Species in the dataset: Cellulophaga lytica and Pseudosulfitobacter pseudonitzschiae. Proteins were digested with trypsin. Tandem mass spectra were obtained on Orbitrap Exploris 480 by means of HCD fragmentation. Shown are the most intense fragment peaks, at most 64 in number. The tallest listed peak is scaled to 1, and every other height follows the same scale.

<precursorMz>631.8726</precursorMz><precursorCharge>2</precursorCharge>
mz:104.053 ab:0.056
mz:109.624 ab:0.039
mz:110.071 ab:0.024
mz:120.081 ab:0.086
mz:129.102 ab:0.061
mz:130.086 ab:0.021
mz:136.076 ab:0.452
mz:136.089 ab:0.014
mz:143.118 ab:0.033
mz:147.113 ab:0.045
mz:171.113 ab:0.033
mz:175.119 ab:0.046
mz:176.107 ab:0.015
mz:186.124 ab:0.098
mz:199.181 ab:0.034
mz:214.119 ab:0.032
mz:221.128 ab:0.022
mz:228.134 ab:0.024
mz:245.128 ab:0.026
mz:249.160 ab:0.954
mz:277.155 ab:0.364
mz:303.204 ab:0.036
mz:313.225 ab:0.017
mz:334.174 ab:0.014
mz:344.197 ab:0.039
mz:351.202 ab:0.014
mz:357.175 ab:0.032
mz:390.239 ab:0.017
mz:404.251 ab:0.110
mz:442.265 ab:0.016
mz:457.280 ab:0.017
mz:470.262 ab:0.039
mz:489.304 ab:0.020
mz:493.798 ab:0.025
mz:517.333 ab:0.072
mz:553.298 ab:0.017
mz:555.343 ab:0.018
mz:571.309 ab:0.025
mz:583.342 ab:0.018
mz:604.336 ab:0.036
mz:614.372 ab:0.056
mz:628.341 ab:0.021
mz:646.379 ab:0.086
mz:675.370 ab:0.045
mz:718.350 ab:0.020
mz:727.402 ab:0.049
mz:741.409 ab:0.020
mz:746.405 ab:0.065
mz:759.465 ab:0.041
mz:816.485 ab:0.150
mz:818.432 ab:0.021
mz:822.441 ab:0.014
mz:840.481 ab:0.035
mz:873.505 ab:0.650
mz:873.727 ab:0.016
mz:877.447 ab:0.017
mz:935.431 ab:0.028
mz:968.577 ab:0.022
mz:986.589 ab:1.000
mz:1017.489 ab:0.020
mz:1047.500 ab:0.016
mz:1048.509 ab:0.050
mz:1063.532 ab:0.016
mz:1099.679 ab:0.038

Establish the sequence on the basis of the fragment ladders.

The neutral mass calculated from the precursor m/z 631.8726 and charge 2+ is 1261.731 Da.

Series: y; read from: C-terminus; start: water plus a proton (19.018):
y1 147.113: +128.095 = K
y(n) 303.204: +156.091 = perhaps R, or G + V (order unknown)
y(n) 404.251: +101.047 = T
y(n) 517.333: +113.082 = L/I
y(n) 646.379: +129.046 = E
y(n) 759.465: +113.086 = L/I
y(n) 816.485: +57.020 = G
y(n) 873.505: +57.020 = G
y(n) 986.589: +113.084 = L/I
y(n) 1099.679: +113.090 = L/I
From the last y ion to the intact peptide (MH+): 163.06 = Y

b ladder, read from the N-terminal end, beginning with a proton (1.007):
b2 277.155: +276.148 = perhaps L/I + Y (order unknown)
b3 390.239: +113.084 = L/I
b(n) 746.405: +356.166 = a gap, left open

Together the steps give YLLGGLELT<gap 156.091>K, with each open stretch written as its mass. Leu and Ile weigh the same, so both are written L.

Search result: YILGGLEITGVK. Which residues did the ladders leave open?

Gap 156.091 -> GV (156.090)
Total: 1261.728 Da calculated, 1261.731 Da from the precursor.

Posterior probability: 0.99
Marked peaks: 147.11 = y1; 303.20 = y3; 404.25 = y4; 517.33 = y5; 646.38 = y6; 759.47 = y7; 816.49 = y8; 873.51 = y9; 986.59 = y10; 493.80 = y10++; 1099.68 = y11; 277.16 = b2; 390.24 = b3; 746.41 = b7; 129.10 = y1-H2O; 130.09 = y1-NH3; 968.58 = y10-H2O; 249.16 = a2; 143.12 = LG-CO internal; 171.11 = LG internal; 228.13 = LGG internal; 357.18 = GGLE internal; 136.08 = imm Y